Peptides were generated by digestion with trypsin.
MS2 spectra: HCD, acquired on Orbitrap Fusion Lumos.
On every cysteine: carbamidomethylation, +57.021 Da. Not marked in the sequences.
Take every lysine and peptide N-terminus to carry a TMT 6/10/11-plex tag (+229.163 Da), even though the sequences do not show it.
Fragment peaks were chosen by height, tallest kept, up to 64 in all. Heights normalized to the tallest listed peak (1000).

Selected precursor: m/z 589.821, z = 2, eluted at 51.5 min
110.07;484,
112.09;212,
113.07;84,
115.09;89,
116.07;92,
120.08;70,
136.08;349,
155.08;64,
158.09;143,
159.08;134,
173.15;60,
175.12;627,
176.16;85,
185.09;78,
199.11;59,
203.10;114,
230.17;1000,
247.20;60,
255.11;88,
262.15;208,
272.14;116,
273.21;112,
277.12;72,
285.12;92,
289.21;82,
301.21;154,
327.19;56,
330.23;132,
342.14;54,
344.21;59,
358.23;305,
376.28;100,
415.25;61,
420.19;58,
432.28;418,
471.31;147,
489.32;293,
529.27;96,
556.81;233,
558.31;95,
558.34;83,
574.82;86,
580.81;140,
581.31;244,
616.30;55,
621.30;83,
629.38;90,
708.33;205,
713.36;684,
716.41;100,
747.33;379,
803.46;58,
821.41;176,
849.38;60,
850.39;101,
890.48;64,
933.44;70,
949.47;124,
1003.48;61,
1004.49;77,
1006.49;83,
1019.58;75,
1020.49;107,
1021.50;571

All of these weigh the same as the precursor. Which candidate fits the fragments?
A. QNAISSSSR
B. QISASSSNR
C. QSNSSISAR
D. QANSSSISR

B fits best.

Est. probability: 99%
Peak identities: 230.17 cleaved tag, 175.12 y(1), 358.23 b(1), 581.31 parent-NH3++, 112.09 imm. R-NH3, 708.33 y(7), 821.41 y(8), 471.31 b(2), 158.09 y(1)-NH3, 580.81 parent-H2O++, 330.23 a(1), 272.14 y(2)-NH3, 716.41 b(5), 629.38 b(4), 558.34 b(3), 621.30 y(6), 890.48 b(7)